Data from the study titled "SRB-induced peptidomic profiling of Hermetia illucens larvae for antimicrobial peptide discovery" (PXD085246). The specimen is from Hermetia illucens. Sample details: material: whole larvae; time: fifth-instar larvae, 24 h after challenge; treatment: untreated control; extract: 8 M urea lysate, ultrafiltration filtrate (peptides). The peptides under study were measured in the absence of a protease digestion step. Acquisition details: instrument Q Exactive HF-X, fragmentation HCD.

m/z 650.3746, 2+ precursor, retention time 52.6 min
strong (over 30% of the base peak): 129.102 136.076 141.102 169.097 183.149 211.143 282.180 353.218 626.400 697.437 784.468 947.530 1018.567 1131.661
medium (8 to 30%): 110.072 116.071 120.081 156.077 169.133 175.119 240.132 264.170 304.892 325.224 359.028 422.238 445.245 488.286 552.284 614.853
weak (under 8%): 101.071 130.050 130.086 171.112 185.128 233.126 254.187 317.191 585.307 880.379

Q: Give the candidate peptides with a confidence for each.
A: {"APLAYSAPVLAAR": "99%"}

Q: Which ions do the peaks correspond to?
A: 136.076 Y immonium | 141.102 a2 | 169.097 b2 | 175.119 y1 | 183.149 int. PL-CO | 185.128 int. LA | 211.143 int. PL | 254.187 a3 | 264.170 b3-H2O | 282.180 b3 | 317.191 y3 | 325.224 a4 | 353.218 b4 | 445.245 int. PLAY | 585.307 b6-H2O | 614.853 y12++ | 626.400 y6 | 697.437 y7 | 784.468 y8 | 947.530 y9 | 1018.567 y10 | 1131.661 y11

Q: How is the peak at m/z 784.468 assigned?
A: Peak m/z 784.468 -> y8: the last 8 residues (SAPVLAAR), charge 1+.

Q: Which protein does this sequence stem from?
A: Larval cuticle protein A2B (HERILL_LOCUS6310, A0A7R8YT67), residues 60 to 72.